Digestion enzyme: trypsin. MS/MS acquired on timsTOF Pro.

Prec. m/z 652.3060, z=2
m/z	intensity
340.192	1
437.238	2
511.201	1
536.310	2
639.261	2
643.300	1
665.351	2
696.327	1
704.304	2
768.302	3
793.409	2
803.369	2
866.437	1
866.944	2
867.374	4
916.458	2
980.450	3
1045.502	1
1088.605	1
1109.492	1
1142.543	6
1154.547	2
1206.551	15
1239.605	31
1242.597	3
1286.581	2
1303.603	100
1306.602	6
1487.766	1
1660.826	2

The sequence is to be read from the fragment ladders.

In neutral form, the 2+ precursor at m/z 652.3060 has a mass of 1302.597 Da.

The y ions, taken from the C-terminus, build up from water plus a proton (19.018):
y ion 511.201: +492.183 = an unassigned stretch
y ion 639.261: +128.060 = Q
y ion 768.302: +129.041 = E
y ion 867.374: +99.072 = V
y ion 980.450: +113.076 = L/I
y ion 1109.492: +129.042 = E
y ion 1206.551: +97.059 = P
From the final y ion to the whole peptide (MH+): 97.05 = P

b series, read from the N-terminus, starting from a proton (1.007):
b ion 437.238: +436.231 = an unassigned stretch
b ion 536.310: +99.072 = V
b ion 665.351: +129.041 = E
b ion 793.409: +128.058 = Q
From: last b ion; to: whole peptide (MH+ - H2O); difference: 492.19 = an unassigned stretch

Putting the steps together: PPELVEQ[gap 492.183]. This is not a full sequence. L = Leu or Ile.

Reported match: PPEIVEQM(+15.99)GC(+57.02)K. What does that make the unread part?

Gap 492.183 -> M(+15.99)GC(+57.02)K (492.182)
Its calculated mass is 1302.595 Da, and the precursor gives 1302.597.

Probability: 99%
Peak assignments: {"1303.603": "parent", "1206.551": "y10", "867.374": "y7", "980.450": "y8", "768.302": "y6", "803.369": "y7-CH4SO", "665.351": "b6", "437.238": "b4", "916.458": "y8-CH4SO", "536.310": "b5", "704.304": "y6-CH4SO", "793.409": "b7", "639.261": "y5", "1045.502": "y9-CH4SO", "1109.492": "y9", "643.300": "parent-H2O++", "511.201": "y4"}